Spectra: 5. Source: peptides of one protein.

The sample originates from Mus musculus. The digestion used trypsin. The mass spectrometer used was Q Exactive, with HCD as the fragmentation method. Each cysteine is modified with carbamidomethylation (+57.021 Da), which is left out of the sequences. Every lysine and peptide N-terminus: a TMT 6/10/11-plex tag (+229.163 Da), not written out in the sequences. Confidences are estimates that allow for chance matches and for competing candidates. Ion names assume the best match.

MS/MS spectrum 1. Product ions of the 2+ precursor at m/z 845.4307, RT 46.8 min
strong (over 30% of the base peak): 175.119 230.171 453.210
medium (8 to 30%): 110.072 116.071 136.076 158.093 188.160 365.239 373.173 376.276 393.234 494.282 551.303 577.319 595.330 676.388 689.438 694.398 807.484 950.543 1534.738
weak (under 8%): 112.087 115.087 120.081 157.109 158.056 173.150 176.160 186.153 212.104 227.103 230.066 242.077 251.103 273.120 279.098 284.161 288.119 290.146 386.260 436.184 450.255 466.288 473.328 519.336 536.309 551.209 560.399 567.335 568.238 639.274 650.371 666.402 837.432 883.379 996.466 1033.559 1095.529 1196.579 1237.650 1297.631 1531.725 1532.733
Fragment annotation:
| m/z | ion |
|---|---|
| 175.12 | y1 +R |
| 290.15 | y2 +D |
| 453.21 | y3 +Y |
| 568.24 | y4 +D |
| 639.27 | y5 +A |
| 883.38 | y7 +E[Methyl]T |
| 996.47 | y8 +L |
| 1095.53 | y9 +V |
| 1196.58 | y10 +T |
| 1297.63 | y11 +T |
| 393.23 | b1 +Y |
| 494.28 | b2 +T |
| 595.33 | b3 +T |
| 694.40 | b4 +V |
| 807.48 | b5 +L |
| 950.54 | b6 +E[Methyl] |
| 1237.65 | b9 +TAD |
| 157.11 | y1-H2O |
| 158.09 | y1-NH3 |
| 273.12 | y2-NH3 |
| 436.18 | y3-NH3 |
| 551.21 | y4-NH3 |
| 577.32 | b3-H2O |
| 676.39 | b4-H2O |
| 365.24 | a1 |
| 466.29 | a2 |
| 567.34 | a3 |
| 666.40 | a4 |
| 251.10 | internal DY-CO |
| 279.10 | internal DY |
| 288.12 | internal TAD |
| 112.09 | immonium R-NH3 |
| 136.08 | immonium Y |
| 230.17 | cleaved tag |
Putative peptide: YTTVLE[Methyl]TADYDR
ID confidence: highly likely, 90%

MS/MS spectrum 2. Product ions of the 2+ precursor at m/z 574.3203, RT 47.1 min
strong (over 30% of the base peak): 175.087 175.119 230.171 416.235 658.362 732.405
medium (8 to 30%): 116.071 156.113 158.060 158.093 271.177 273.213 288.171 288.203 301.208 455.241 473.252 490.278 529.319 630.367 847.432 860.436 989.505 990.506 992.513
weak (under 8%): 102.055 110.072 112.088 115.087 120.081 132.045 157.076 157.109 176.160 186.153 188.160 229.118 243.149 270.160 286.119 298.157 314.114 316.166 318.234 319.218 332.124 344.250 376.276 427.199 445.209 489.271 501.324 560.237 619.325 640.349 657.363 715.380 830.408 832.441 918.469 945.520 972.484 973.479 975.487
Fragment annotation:
| m/z | ion |
|---|---|
| 175.12 | y1 +R |
| 288.20 | y2 +L |
| 490.28 | y3 +W[Oxidation] |
| 619.33 | y4 +E |
| 732.41 | y5 +L |
| 847.43 | y6 +D |
| 301.21 | b1 +A |
| 416.24 | b2 +D |
| 529.32 | b3 +L |
| 658.36 | b4 +E |
| 860.44 | b5 +W[Oxidation] |
| 157.11 | y1-H2O |
| 158.09 | y1-NH3 |
| 271.18 | y2-NH3 |
| 473.25 | y3-NH3 |
| 715.38 | y5-NH3 |
| 830.41 | y6-NH3 |
| 640.35 | b4-H2O |
| 273.21 | a1 |
| 501.32 | a3 |
| 630.37 | a4 |
| 832.44 | a5 |
| 229.12 | internal DL |
| 288.17 | internal W[Oxidation]L-CO |
| 314.11 | internal EW[Oxidation]-H2O |
| 316.17 | internal W[Oxidation]L |
| 332.12 | internal EW[Oxidation] |
| 427.20 | internal LEW[Oxidation]-H2O |
| 445.21 | internal LEW[Oxidation] |
| 560.24 | internal DLEW[Oxidation] |
| 102.06 | immonium E |
| 112.09 | immonium R-NH3 |
| 230.17 | cleaved tag |
Putative peptide: ADLEW[Oxidation]LR
ID confidence: highly likely, 90%

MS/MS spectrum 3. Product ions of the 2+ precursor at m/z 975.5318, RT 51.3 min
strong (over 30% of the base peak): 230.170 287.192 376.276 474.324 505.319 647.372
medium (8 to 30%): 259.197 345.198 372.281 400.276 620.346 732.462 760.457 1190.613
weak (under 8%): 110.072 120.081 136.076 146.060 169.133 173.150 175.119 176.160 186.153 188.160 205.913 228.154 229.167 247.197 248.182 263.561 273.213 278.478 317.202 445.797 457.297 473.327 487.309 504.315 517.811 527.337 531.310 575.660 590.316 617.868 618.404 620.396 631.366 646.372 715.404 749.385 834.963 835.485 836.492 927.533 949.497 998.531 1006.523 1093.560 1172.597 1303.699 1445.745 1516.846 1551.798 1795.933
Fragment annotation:
| m/z | ion |
|---|---|
| 376.28 | y1 +K |
| 505.32 | y2 +E |
| 620.35 | y3 +D |
| 749.39 | y4 +E |
| 949.50 | y6 +SL |
| 1006.52 | y7 +G |
| 1093.56 | y8 +S |
| 1190.61 | y9 +P |
| 1303.70 | y10 +I |
| 287.19 | b1 +G |
| 400.28 | b2 +I |
| 457.30 | b3 +G |
| 647.37 | b4 +W[Trp->Kynurenin] |
| 760.46 | b5 +I |
| 1445.75 | b12 |
| 487.31 | y2-H2O |
| 1172.60 | y9-H2O |
| 259.20 | a1 |
| 372.28 | a2 |
| 732.46 | a5 |
| 230.17 | cleaved tag |
Putative peptide: GIGW[Trp->Kynurenin]IPSGSLEDEK
ID confidence: highly likely, 90%

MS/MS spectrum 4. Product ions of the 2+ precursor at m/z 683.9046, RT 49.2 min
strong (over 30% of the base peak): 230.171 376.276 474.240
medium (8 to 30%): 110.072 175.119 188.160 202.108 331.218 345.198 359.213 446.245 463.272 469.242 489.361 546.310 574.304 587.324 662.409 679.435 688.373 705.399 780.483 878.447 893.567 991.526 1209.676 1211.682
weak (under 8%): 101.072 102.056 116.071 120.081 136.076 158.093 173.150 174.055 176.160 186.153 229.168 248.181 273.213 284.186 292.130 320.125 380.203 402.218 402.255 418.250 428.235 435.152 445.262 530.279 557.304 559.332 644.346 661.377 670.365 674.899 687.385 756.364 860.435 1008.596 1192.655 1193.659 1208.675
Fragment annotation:
| m/z | ion |
|---|---|
| 376.28 | y1 +K |
| 489.36 | y2 +L |
| 679.44 | y3 +W[Trp->Kynurenin] |
| 780.48 | y4 +T |
| 893.57 | y5 +L |
| 1008.60 | y6 +D |
| 359.21 | b1 +E |
| 474.24 | b2 +D |
| 587.32 | b3 +L |
| 688.37 | b4 +T |
| 878.45 | b5 +W[Trp->Kynurenin] |
| 991.53 | b6 +L |
| 662.41 | y3-NH3 |
| 670.37 | b4-H2O |
| 860.44 | b5-H2O |
| 331.22 | a1 |
| 446.25 | a2 |
| 559.33 | a3 |
| 674.90 | prec-H2O++ |
| 292.13 | internal TW[Trp->Kynurenin] |
| 102.06 | immonium E |
| 230.17 | cleaved tag |
Putative peptide: EDLTW[Trp->Kynurenin]LK
ID confidence: highly likely, 90%

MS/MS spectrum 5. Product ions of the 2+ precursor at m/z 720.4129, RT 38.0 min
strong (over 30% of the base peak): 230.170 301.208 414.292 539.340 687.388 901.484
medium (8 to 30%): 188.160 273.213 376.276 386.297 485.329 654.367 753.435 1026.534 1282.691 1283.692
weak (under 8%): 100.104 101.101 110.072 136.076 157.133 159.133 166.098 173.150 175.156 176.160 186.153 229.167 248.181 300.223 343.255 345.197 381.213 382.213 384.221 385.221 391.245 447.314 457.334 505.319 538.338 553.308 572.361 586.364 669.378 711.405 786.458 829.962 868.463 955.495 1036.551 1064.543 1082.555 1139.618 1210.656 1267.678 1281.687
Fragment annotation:
| m/z | ion |
|---|---|
| 376.28 | y1 +K |
| 539.34 | y2 +Y |
| 654.37 | y3 +D |
| 753.44 | y4 +V |
| 868.46 | y5 +D |
| 955.50 | y6 +S |
| 1026.53 | y7 +A |
| 1139.62 | y8 +I |
| 301.21 | b1 +A |
| 414.29 | b2 +I |
| 485.33 | b3 +A |
| 572.36 | b4 +S |
| 687.39 | b5 +D |
| 786.46 | b6 +V |
| 901.48 | b7 +D |
| 1064.54 | b8 +Y |
| 669.38 | b5-H2O |
| 273.21 | a1 |
| 386.30 | a2 |
| 457.33 | a3 |
| 1036.55 | a8 |
| 711.41 | prec-H2O++ |
| 136.08 | immonium Y |
| 230.17 | cleaved tag |
Putative peptide: AIASDVDYK
ID confidence: almost certain, 99%

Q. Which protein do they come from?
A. Nebulin (Neb, A0A571BF58).